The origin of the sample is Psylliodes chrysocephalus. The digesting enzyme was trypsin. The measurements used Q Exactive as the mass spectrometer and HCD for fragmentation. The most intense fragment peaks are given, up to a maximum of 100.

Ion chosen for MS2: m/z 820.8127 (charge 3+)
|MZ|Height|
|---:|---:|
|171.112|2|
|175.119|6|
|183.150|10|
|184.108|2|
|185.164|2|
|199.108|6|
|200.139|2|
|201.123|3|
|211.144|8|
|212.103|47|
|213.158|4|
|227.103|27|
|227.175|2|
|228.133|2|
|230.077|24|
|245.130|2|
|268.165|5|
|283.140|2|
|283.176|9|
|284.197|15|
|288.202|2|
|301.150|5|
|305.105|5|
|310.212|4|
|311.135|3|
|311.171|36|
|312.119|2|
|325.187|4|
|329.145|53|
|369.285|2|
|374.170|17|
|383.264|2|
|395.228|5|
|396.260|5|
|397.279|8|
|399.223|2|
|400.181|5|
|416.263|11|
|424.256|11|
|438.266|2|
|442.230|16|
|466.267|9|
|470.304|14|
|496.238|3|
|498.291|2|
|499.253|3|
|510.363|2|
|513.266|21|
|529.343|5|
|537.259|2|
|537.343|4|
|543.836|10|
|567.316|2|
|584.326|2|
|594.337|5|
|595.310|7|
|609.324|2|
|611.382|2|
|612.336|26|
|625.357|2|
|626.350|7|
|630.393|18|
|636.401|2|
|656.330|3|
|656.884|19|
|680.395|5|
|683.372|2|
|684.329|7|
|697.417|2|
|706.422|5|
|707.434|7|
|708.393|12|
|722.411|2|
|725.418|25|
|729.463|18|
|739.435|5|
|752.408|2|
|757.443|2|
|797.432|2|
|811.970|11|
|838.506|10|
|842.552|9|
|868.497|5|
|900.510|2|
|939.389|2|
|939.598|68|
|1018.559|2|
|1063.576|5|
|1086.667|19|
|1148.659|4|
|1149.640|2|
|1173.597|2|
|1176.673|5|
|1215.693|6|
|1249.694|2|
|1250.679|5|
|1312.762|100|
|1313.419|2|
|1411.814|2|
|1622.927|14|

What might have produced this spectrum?
NDVIAVLLPNVPEFPIVTLGALR
Certainty: 0.99

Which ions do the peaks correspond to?
171.112 is AV internal | 175.119 is y1 | 183.150 is LP-CO internal | 184.108 is PN-CO internal | 185.164 is VI-CO internal | 199.108 is PE-CO internal | 201.123 is VT internal | 211.144 is LP internal | 212.103 is PN internal | 213.158 is VI internal | 227.103 is PE internal | 227.175 is LL internal | 230.077 is b2 | 245.130 is FP internal | 284.197 is VIA internal | 288.202 is y2 | 301.150 is a3 | 310.212 is PIV internal | 311.135 is b3-H2O | 311.171 is PNV internal | 312.119 is b3-NH3 | 325.187 is LPN internal | 329.145 is b3 | 374.170 is PEF internal | 383.264 is VIAV internal | 397.279 is IAVL internal | 399.223 is DVIA internal | 416.263 is y4 | 424.256 is LPNV internal | 442.230 is b4 | 470.304 is y9 2+ | 496.238 is b5-NH3 | 513.266 is b5 | 529.343 is y5 | 543.836 is y10 2+ | 595.310 is b6-NH3 | 612.336 is b6 | 630.393 is y6 | 656.884 is y12 2+ | 683.372 is PEFPIV internal | 697.417 is y13-H2O 2+ | 706.422 is y13 2+ | 708.393 is b7-NH3 | 725.418 is b7 | 729.463 is y7 | 811.970 is y15 2+ | 838.506 is b8 | 842.552 is y8 | 868.497 is y16 2+ | 939.598 is y9 | 1086.667 is y10 | 1148.659 is b11 | 1312.762 is y12 | 1411.814 is y13 | 1622.927 is y15

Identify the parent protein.
4-coumarate--CoA ligase (PSYICH_LOCUS8613, A0A9P0GCQ5), residues 102 to 124.